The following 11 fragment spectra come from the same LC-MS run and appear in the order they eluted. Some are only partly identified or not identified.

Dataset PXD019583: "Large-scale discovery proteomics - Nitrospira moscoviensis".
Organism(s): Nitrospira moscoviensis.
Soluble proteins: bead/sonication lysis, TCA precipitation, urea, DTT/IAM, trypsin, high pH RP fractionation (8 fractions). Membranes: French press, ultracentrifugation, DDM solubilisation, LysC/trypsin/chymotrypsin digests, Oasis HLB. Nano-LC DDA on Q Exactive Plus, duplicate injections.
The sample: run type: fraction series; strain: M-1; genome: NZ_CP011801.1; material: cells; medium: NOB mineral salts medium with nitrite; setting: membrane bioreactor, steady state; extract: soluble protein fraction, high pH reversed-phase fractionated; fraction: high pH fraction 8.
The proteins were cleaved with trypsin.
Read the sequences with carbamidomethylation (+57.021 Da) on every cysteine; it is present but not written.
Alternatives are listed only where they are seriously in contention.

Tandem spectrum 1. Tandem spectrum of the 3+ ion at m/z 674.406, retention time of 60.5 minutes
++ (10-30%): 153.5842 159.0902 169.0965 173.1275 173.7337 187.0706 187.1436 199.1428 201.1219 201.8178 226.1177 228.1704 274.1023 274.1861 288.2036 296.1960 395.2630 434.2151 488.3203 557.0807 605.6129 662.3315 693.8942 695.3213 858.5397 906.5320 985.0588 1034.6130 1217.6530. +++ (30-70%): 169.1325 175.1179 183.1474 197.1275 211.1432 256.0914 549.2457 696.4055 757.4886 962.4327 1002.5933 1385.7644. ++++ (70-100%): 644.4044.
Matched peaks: 175.12 [y_1], 274.19 [y_2], 488.32 [y_4], 644.40 [y_6], 757.49 [y_7], 858.54 [y_8], 1002.59 [y_10], 1385.76 [y_14], 211.14 [b_2], 183.15 [a_2], 296.20 [int PVV], 395.26 [int PVVV]
Sequence: LPVVVKPASQGSTIGVTIVR
P(correct): 90%

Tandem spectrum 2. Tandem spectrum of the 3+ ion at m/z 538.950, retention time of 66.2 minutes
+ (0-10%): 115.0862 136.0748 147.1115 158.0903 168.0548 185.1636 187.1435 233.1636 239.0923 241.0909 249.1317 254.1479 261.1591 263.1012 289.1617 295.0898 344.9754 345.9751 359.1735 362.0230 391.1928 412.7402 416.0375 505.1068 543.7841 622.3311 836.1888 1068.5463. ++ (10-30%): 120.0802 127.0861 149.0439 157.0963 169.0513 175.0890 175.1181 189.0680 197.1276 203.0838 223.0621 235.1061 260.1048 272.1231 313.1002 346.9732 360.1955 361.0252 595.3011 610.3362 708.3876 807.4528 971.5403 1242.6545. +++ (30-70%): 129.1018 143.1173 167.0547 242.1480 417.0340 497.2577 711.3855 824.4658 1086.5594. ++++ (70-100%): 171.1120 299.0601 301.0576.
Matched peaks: 175.12 [y_1], 289.16 [y_2], 360.20 [y_3], 497.26 [y_4], 249.13 [y_4^2], 610.34 [y_5], 711.39 [y_6], 824.47 [y_7], 412.74 [y_7^2], 971.54 [y_8], 1086.56 [y_9], 543.78 [y_9^2], 1242.65 [y_11], 171.11 [b_2], 242.15 [b_3], 158.09 [y_1-NH3], 807.45 [y_7-NH3], 1068.55 [y_9-H2O], 143.12 [a_2], 129.10 [int GV-CO], 157.10 [int GV], 175.09 [int AM-CO], 189.07 [int MG], 203.08 [int AM], 233.16 [int FL-CO], 235.11 [int DF-CO], 260.10 [int AMG], 261.16 [int FL], 263.10 [int DF], 272.12 [int GVD], 359.17 [int AMGV], 120.08 [imm F]
Sequence: VAAMGVDFLTIHANR
P(correct): 99%

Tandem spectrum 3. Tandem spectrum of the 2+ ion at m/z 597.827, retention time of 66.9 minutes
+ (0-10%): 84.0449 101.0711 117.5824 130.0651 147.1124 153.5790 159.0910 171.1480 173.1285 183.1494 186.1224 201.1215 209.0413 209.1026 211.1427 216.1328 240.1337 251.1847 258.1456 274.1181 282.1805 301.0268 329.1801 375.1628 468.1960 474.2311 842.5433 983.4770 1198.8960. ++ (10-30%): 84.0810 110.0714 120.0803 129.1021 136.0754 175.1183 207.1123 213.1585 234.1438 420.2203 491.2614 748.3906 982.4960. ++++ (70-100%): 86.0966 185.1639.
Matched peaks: 147.11 [y_1], 234.14 [y_2], 420.22 [y_3], 491.26 [y_4], 748.39 [y_7], 982.50 [y_9], 213.16 [b_2], 129.10 [y_1-H2O], 216.13 [y_2-H2O], 474.23 [y_4-NH3], 282.18 [b_3-H2O], 185.16 [a_2], 173.13 [int IS-CO], 201.12 [int IS], 240.13 [int GTV-H2O], 258.15 [int GTV], 274.12 [int WS], 329.18 [int GTVA], 84.08 [imm K-NH3], 86.10 [imm L/I], 120.08 [imm F], 159.09 [imm W]
Sequence: VISFGTVAWSK
P(correct): 99%

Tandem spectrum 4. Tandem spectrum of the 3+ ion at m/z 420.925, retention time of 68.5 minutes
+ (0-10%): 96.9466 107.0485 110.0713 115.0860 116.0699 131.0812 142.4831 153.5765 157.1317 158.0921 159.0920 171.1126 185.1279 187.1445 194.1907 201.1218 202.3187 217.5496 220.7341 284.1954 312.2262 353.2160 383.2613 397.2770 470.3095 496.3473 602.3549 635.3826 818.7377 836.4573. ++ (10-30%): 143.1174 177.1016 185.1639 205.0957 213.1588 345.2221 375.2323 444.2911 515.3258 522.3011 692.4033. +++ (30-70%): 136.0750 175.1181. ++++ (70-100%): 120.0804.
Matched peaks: 175.12 [y_1], 345.22 [y_3], 444.29 [y_4], 515.33 [y_5], 602.35 [y_6], 836.46 [y_8], 213.16 [b_2], 312.23 [b_3], 496.35 [b_5], 158.09 [y_1-NH3], 185.16 [a_2], 143.12 [int AV-CO], 157.13 [int IA-CO], 171.11 [int AV], 185.13 [int IA], 284.20 [int VIA], 397.28 [int LVIA], 136.08 [imm Y]
Sequence: VLVIAYSAVGIR
P(correct): 99%
Probably mixed in: FGLFSIR, charge 2, m/z 420.24; its peaks: 205.10 [b_2], 375.23 [y_3], 522.30 [y_4], 635.38 [y_5], 692.40 [y_6]

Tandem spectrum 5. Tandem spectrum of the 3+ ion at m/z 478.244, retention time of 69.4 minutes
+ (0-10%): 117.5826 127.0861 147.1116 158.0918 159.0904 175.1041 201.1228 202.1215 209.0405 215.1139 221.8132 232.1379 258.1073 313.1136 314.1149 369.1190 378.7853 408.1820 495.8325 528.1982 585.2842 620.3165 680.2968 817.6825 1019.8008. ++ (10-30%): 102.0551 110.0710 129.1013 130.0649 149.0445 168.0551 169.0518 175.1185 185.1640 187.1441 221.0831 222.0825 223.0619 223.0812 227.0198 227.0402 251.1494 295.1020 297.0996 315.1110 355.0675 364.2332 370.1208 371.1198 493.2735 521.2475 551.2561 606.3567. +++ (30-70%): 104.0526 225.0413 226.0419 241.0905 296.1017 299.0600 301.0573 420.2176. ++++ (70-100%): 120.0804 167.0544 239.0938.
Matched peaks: 175.12 [y_1], 232.14 [y_2], 420.22 [y_4], 551.26 [y_5], 680.30 [y_6], 251.15 [b_2], 364.23 [b_3], 493.27 [b_4], 606.36 [b_5], 158.09 [y_1-NH3], 215.11 [y_2-NH3], 102.06 [imm E], 104.05 [imm M], 110.07 [imm H], 120.08 [imm F]
Sequence: LHLELFEMSTGR
P(correct): 99%

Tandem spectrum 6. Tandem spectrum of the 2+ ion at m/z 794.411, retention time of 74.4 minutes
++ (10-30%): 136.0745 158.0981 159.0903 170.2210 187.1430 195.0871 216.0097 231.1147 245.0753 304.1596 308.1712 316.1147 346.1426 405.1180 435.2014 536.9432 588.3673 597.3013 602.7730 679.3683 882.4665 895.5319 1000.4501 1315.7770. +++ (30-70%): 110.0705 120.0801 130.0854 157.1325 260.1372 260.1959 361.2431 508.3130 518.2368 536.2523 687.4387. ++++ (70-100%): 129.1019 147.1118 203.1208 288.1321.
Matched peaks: 147.11 [y_1], 260.20 [y_2], 588.37 [y_6], 687.44 [y_7], 895.53 [y_9], 231.11 [b_2], 346.14 [b_3], 1000.45 [b_9], 536.25 [b_10^2], 129.10 [y_1-H2O], 130.09 [y_1-NH3], 203.12 [a_2], 245.08 [int DE], 308.17 [int AHV], 316.11 [int DEA], 110.07 [imm H], 120.08 [imm F]
Sequence: MVDEAFAHVAASVLK
P(correct): 99%

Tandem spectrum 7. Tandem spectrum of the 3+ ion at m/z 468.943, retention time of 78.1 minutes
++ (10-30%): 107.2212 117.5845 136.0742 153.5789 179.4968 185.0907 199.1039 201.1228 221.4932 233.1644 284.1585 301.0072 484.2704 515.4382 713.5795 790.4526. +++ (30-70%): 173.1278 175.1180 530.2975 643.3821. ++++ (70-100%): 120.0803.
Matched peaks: 175.12 [y_1], 530.30 [y_4], 643.38 [y_5], 790.45 [y_6], 201.12 [b_2], 284.16 [b_3-H2O], 484.27 [b_5-H2O], 173.13 [a_2], 120.08 [imm F]
Sequence: SLTTVIFINQIR
P(correct): 90%

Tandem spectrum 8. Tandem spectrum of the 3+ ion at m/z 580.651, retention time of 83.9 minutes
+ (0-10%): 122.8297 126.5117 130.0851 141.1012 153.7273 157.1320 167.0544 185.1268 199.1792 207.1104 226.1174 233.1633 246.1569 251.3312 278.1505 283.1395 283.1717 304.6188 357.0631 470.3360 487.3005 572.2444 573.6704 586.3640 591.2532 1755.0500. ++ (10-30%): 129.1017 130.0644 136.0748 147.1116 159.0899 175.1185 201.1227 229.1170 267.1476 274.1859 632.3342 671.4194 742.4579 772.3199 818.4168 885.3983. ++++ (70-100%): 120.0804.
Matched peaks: 175.12 [y_1], 487.30 [y_4], 671.42 [y_6], 742.46 [y_7], 572.24 [b_5], 772.32 [b_7], 885.40 [b_8]
Sequence: RDGQDAEIIAAIQALR
P(correct): 90%

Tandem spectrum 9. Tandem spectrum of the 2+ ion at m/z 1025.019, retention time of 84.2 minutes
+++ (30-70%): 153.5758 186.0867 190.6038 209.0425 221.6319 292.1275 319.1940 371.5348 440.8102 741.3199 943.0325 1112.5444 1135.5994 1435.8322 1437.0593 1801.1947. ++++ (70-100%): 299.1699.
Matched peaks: 319.19 [y_3], 1112.54 [y_10], 186.09 [b_2], 299.17 [b_3], 1135.60 [b_10]
Sequence: QGLYQFISPTM[+15.9949]ATYLATK
P(correct): 90%

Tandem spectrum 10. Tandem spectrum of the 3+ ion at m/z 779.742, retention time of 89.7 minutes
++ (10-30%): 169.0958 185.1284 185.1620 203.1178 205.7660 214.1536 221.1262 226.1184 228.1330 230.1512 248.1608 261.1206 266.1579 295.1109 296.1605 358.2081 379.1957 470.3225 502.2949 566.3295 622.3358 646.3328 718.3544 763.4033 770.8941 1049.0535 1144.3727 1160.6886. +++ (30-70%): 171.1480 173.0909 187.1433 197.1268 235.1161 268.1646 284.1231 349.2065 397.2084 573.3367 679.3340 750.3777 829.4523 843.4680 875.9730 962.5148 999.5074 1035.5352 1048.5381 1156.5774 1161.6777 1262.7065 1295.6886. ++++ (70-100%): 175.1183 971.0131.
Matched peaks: 248.16 [y_2], 349.21 [y_3], 679.33 [y_6], 750.38 [y_7], 1035.54 [y_10], 1295.69 [y_12], 829.45 [y_15^2], 971.01 [y_18^2], 296.16 [b_3], 397.21 [b_4], 230.15 [y_2-H2O], 962.51 [y_18-NH3^2], 1048.54 [y_20-NH3^2], 379.20 [b_4-H2O], 197.13 [a_2], 268.16 [a_3], 284.12 [int PGE], 646.33 [int PGEPHK]
Sequence: [-17.0265]-QLATPGEPHKLFATLAGSWTTK
P(correct): 90%

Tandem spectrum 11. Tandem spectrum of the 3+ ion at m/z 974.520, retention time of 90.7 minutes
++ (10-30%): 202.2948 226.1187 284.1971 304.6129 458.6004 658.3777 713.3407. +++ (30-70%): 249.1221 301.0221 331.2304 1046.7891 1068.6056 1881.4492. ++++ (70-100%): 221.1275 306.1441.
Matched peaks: 331.23 [y_3], 1068.61 [y_10], 249.12 [b_2], 306.14 [b_3], 221.13 [a_2], 226.12 [int PQ], 284.20 [int LVA]
Sequence: TFGVQATEIKVEWGHAVNPQLVADALK
P(correct): 60%